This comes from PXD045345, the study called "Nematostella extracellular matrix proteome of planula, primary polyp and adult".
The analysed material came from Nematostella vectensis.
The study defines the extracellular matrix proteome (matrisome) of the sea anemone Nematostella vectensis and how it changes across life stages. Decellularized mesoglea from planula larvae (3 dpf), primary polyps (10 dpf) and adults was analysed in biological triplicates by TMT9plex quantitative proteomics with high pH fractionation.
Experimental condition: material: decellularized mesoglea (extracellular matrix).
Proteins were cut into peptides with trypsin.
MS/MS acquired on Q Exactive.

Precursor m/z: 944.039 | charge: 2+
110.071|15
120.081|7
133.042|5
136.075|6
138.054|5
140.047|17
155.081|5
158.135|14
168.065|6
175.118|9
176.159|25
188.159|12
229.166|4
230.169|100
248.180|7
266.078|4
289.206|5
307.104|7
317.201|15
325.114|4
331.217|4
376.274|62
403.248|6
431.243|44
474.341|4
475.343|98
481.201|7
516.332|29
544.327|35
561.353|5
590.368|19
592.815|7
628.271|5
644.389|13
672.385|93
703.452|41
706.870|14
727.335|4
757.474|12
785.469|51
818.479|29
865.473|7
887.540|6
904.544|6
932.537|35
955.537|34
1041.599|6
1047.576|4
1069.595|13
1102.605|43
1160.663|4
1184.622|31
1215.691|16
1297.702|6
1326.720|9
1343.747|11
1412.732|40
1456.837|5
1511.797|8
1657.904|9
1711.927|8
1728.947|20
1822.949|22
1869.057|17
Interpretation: [TMT6plex]-SNIQIFHDLDVK[TMT6plex] (prob. 99%)
Modifications: a TMT 6/10/11-plex tag on the N-terminus and a TMT 6/10/11-plex tag on K12
Molecular formula: C80[13C]8H141N19[15N]2O24
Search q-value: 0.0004
Source protein: Uncharacterized protein (NEMVEDRAFT_v1g214879, A7SNB0)
Position in protein: 44-55
Organism: Nematostella vectensis
Observed mass: 1886.063 Da
Ion assignments:
| m/z | ion |
|---|---|
| 110.071 | immonium H |
| 120.081 | immonium F |
| 230.169 | cleaved tag |
| 289.206 | a(1) |
| 317.201 | b(1) |
| 376.274 | y(1) |
| 403.248 | a(2) |
| 431.243 | b(2) |
| 475.343 | y(2) |
| 481.201 | int HDLD |
| 516.332 | a(3) |
| 544.327 | b(3) |
| 590.368 | y(3) |
| 592.815 | b(8)++ |
| 644.389 | a(4) |
| 672.385 | b(4) |
| 703.452 | y(4) |
| 706.870 | b(10)++ |
| 757.474 | a(5) |
| 785.469 | b(5) |
| 818.479 | y(5) |
| 904.544 | a(6) |
| 932.537 | b(6) |
| 955.537 | y(6) |
| 1041.599 | a(7) |
| 1069.595 | b(7) |
| 1102.605 | y(7) |
| 1184.622 | b(8) |
| 1215.691 | y(8) |
| 1297.702 | b(9) |
| 1326.720 | y(9)-NH3 |
| 1343.747 | y(9) |
| 1412.732 | b(10) |
| 1456.837 | y(10) |
| 1511.797 | b(11) |